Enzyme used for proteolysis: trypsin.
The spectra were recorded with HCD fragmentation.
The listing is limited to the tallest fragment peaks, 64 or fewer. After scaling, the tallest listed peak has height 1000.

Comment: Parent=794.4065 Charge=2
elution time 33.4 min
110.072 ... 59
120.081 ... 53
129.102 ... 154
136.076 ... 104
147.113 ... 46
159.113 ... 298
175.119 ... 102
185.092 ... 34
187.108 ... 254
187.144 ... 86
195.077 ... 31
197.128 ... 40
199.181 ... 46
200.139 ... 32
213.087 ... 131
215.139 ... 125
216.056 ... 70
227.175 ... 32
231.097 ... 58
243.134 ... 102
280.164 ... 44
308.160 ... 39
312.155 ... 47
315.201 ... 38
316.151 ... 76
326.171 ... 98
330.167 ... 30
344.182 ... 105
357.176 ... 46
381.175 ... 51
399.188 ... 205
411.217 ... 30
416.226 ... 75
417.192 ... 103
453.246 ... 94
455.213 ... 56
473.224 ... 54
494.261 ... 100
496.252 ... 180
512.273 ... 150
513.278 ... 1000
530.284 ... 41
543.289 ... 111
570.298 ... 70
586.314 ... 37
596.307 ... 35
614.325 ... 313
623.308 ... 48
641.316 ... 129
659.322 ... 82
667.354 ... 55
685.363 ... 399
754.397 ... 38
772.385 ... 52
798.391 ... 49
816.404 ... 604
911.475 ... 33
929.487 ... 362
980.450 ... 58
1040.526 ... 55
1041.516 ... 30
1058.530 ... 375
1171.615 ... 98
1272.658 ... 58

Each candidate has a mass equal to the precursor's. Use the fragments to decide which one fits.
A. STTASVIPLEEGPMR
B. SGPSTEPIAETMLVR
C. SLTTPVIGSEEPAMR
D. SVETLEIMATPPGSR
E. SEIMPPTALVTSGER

Pick D, SVETLEIMATPPGSR. Matched b and y ions: 2 for A, 1 for B, 1 for C, 15 for D and 2 for E.

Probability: 0.99
Fragment ions: 175.12 is y1 | 416.23 is y4 | 513.28 is y5 | 614.33 is y6 | 685.36 is y7 | 816.40 is y8 | 929.49 is y9 | 1058.53 is y10 | 1171.62 is y11 | 586.31 is y11 2+ | 1272.66 is y12 | 187.11 is b2 | 316.15 is b3 | 530.28 is b5 | 659.32 is b6 | 496.25 is y5-NH3 | 667.35 is y7-H2O | 798.39 is y8-H2O | 911.48 is y9-H2O | 1040.53 is y10-H2O | 399.19 is b4-H2O | 512.27 is b5-H2O | 641.32 is b6-H2O | 754.40 is b7-H2O | 159.11 is a2 | 187.14 is internal TL-CO | 197.13 is internal TL-H2O | 213.09 is internal ET-H2O | 215.14 is internal TL | 231.10 is internal ET | 243.13 is internal LE | 312.16 is internal VET-H2O | 326.17 is internal ETL-H2O | 330.17 is internal VET | 344.18 is internal ETL | 473.22 is internal ETLE